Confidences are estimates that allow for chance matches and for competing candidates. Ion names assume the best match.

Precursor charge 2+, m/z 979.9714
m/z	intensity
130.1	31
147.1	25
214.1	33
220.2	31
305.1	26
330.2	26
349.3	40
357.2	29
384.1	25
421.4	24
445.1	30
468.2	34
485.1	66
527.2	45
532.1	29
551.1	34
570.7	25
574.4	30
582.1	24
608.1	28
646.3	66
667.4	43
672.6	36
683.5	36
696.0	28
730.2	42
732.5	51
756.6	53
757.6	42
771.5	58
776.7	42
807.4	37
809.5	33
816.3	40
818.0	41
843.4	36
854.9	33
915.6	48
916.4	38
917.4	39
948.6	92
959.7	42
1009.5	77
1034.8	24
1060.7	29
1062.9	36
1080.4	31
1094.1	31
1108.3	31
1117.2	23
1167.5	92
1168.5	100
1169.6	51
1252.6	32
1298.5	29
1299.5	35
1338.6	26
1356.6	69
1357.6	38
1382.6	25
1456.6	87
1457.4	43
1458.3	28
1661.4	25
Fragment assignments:
y1 147.1
y4 445.1
y5 532.1
y8 807.4
y10 1009.5
y11 1080.4
y12 1167.5
y13 1298.5
y15 1456.6
b2 214.1
y14-NH3 1338.6
b4-H2O 384.1
b5-H2O 485.1
y15 isotope 1457.4
Proposed sequence: VNSTTTGMSATTSSTSVAQK (high)
Mods: none
Molecular formula: C77H135N23O34S
Error: +1.0 ppm
Cleavages seen: 10 of 19
Order taken from the database: V1-N2, S3-T5, T6-G7, S13-T15, V17-Q19

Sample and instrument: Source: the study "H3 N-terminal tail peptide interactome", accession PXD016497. Source organism: Xenopus laevis. The sample: material: egg extract; extract: biotinylated H3.3 N-terminal tail peptide pull-down, streptavidin beads. For digestion, trypsin was used. Data were collected with HCD fragmentation on Orbitrap Fusion. Low-resolution MS/MS; allow 0.5 m/z on fragment masses.